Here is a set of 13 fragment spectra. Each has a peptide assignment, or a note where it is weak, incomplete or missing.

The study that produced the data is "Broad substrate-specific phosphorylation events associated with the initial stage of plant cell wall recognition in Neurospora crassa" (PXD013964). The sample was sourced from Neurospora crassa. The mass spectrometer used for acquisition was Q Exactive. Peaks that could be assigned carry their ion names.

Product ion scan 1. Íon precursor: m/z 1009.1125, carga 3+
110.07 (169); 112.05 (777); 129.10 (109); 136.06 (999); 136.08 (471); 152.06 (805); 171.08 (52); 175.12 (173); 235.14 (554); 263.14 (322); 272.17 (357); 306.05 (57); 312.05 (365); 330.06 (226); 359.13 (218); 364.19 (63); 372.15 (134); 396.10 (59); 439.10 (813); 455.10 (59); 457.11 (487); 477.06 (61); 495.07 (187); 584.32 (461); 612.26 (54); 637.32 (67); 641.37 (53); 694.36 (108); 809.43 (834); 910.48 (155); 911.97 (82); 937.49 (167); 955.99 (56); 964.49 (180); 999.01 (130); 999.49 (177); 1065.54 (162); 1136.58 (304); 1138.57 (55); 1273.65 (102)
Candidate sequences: none found

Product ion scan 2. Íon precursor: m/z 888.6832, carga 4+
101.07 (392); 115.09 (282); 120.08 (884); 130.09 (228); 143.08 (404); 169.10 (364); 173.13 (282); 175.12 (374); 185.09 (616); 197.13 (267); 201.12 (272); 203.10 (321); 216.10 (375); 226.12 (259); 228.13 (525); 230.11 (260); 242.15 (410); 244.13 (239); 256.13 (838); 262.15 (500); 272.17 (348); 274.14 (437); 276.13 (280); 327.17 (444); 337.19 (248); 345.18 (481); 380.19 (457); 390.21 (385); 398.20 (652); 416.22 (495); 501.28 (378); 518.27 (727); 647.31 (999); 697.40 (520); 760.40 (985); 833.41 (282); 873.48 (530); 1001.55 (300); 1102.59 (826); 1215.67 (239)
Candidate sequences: not identified

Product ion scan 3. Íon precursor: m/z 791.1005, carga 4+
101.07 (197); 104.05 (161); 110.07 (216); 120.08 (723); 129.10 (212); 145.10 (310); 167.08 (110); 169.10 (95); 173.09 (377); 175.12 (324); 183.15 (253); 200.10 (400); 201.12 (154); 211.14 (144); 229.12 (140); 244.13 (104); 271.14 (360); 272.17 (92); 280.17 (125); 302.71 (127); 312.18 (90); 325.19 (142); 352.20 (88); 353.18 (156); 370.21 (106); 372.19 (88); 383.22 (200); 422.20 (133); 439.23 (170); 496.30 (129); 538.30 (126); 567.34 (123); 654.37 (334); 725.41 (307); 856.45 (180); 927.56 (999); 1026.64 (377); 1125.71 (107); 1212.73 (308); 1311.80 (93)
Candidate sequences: no reliable match

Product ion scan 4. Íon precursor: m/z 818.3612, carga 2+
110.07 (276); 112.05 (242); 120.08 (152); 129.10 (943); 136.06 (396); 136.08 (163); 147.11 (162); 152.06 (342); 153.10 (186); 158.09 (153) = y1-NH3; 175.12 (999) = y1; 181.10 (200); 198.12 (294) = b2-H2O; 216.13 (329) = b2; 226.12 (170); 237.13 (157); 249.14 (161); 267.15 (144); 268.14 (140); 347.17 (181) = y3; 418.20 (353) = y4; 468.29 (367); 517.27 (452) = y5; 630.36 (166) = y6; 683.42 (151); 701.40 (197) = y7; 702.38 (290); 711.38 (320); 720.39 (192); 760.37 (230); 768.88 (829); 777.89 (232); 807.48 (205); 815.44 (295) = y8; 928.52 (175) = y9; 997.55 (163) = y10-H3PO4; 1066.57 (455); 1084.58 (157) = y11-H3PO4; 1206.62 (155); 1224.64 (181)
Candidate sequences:
1) KSS[Phospho]ASS[Phospho]LNAIVAGDR	tentative, 55%
2) KS[Phospho]SASS[Phospho]LNAIVAGDR	speculative, 25%
3) KSSAS[Phospho]S[Phospho]LNAIVAGDR	speculative, 10%
The peaks do not settle the modification site.

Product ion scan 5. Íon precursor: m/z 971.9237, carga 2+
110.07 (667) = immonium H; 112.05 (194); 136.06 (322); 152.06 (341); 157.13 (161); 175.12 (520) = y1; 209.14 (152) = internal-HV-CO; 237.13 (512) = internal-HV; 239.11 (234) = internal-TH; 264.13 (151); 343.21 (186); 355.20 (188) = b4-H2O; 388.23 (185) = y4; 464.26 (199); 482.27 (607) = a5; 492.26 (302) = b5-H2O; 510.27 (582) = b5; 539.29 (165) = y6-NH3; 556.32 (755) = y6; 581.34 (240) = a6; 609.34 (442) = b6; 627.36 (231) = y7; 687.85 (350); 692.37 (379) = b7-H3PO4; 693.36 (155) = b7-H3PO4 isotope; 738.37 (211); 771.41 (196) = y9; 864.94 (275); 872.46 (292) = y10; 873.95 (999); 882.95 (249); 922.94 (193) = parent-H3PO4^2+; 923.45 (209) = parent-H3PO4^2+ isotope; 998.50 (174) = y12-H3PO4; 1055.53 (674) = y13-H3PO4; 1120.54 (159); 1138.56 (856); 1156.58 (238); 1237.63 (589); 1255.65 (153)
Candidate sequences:
1) GLTTHVT[Phospho]GGS[Phospho]TGSAPAGGVR	good, 85%
2) GLTT[Phospho]HVTGGS[Phospho]TGSAPAGGVR	speculative, 5%
3) GLTTHVT[Phospho]GGST[Phospho]GSAPAGGVR	speculative, 5%
The peaks do not settle the modification site.
Bond coverage: 8 of 19
Residues whose order the peaks leave open: G1-H5, T7-S10, G12-S13, P15-A16, G17-V19

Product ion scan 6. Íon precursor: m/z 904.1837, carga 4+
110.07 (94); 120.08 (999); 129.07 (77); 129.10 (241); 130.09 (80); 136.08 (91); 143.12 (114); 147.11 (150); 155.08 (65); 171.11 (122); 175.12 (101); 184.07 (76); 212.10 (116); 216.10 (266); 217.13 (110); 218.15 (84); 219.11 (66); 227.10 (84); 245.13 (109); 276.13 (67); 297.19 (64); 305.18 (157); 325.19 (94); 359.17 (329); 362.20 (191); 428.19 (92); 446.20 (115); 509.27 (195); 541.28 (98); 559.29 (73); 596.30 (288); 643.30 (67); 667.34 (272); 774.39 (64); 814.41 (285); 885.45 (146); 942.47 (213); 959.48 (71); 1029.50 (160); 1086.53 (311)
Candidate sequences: not identified

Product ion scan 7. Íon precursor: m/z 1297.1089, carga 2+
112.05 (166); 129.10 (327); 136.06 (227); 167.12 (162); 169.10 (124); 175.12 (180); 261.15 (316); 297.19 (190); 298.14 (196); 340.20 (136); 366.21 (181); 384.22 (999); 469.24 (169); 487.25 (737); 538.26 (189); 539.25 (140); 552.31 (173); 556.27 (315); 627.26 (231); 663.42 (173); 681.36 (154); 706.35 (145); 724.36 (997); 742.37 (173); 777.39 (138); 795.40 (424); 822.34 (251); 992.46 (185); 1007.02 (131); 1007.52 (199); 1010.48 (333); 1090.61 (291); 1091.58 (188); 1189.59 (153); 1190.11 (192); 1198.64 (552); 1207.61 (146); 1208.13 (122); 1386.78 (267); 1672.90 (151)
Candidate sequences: unassigned

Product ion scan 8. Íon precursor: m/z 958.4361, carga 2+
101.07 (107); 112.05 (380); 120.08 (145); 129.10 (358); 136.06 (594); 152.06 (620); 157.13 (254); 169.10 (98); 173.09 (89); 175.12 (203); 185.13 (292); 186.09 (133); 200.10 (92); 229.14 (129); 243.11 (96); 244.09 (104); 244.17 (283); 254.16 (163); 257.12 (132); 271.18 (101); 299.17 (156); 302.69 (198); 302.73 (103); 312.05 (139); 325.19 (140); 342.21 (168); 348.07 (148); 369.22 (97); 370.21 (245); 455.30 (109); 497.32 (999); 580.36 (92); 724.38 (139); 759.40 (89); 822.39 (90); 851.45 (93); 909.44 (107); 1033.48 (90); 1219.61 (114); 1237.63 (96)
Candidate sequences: no confident match

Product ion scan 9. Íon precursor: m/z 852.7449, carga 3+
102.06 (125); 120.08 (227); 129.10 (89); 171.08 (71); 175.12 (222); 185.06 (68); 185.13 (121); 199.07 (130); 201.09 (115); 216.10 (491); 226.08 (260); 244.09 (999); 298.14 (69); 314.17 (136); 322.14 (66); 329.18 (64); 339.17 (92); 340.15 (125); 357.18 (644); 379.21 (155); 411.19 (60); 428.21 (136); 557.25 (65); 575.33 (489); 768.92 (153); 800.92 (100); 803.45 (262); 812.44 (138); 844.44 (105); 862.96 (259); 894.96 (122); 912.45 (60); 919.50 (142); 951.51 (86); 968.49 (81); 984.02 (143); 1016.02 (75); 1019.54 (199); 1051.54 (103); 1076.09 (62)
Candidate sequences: unidentified

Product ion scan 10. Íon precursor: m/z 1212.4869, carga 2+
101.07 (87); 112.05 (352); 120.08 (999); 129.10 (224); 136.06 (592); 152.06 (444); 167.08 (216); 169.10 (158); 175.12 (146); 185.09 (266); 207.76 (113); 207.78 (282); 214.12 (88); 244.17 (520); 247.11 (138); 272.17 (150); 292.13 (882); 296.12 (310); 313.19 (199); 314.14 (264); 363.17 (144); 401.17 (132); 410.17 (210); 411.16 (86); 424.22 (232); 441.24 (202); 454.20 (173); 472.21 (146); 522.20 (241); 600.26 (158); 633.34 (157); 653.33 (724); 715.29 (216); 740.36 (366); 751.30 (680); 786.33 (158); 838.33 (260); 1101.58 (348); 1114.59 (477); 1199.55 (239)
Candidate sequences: no confident match

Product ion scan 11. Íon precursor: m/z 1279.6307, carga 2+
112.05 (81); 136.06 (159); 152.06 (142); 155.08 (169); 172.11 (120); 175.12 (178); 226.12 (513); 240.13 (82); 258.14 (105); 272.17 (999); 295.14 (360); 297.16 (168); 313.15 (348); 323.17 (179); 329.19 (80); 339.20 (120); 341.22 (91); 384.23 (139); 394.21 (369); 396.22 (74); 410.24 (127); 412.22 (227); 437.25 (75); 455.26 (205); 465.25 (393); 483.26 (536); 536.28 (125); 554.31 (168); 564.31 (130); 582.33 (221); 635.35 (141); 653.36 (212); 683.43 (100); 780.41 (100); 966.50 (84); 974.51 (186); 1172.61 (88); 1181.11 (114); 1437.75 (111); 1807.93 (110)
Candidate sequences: unknown

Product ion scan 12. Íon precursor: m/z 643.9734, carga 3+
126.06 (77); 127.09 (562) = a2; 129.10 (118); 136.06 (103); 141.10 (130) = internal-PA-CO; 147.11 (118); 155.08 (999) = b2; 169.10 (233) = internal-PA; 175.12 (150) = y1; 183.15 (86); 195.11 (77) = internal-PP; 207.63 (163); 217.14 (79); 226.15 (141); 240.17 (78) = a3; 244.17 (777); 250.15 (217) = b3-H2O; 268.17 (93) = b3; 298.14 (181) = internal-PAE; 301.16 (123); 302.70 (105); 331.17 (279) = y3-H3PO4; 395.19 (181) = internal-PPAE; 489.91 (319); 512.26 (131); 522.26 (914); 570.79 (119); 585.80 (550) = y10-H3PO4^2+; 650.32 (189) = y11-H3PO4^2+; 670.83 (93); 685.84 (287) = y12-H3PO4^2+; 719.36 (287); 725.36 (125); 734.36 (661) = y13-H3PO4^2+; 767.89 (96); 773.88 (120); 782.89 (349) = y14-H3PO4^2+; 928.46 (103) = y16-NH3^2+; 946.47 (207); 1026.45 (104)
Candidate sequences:
1) GPLPPAEPTEQIRDSS[Phospho]R	tentative, 60%
2) GPLPPAEPTEQIRDS[Phospho]SR	speculative, 35%
3) GPLPPAEPT[Phospho]EQIRDSSR	speculative, 5%
The peaks do not settle the modification site.

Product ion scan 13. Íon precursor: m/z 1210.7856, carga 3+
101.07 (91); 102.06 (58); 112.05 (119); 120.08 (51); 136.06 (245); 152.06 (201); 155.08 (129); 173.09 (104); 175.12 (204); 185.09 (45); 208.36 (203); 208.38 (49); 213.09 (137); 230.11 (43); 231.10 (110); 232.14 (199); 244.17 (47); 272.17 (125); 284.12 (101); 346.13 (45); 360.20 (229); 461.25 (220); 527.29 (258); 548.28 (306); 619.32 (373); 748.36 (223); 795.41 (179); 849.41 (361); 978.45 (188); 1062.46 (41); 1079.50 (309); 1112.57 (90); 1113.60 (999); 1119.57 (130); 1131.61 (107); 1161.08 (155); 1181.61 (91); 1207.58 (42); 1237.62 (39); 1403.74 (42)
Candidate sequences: unknown